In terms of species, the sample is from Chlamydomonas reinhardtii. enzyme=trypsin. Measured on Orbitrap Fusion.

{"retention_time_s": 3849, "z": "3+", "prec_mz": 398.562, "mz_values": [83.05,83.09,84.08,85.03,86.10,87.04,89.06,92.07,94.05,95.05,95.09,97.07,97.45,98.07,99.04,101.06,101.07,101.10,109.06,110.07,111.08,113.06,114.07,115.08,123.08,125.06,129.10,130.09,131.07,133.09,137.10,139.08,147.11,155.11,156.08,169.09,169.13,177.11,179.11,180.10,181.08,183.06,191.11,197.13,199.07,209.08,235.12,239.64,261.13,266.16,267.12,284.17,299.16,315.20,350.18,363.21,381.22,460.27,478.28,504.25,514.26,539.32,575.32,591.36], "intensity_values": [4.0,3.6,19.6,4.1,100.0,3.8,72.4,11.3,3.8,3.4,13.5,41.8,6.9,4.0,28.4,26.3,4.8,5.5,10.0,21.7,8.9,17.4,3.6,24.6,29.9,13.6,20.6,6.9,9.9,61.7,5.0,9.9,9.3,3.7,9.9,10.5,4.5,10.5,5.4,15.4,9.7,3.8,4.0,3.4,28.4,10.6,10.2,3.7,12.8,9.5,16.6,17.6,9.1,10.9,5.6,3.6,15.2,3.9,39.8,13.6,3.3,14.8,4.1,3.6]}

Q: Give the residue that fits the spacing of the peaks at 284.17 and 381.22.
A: It works out to 97.05, which fits proline (P) (residue mass 97.05).

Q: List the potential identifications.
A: LM[Oxidation]VSGVLPPHK
P(correct): 0.99

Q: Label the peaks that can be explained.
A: 84.08 (imm(K-NH3)), 86.10 (imm(L/I)), 110.07 (imm(H)), 129.10 (y1-H2O), 130.09 (y1-NH3), 147.11 (y1), 197.13 (b2-CH4SO), 239.64 (y4 2+), 261.13 (b2), 266.16 (y2-H2O), 284.17 (y2), 363.21 (y3-H2O), 381.22 (y3), 460.27 (y4-H2O), 478.28 (y4), 504.25 (b5), 539.32 (b6-CH4SO), 591.36 (y5)

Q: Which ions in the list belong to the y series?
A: y1, y2, y3, y4 and y5.

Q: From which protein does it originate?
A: Enoyl reductase (ER) domain-containing protein (CHLRE_11g476550v5, A8J6Y3), residues 308 to 318.

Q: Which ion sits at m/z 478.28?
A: Peak m/z 478.28 -> y4: the last 4 residues (PPHK), charge 1+.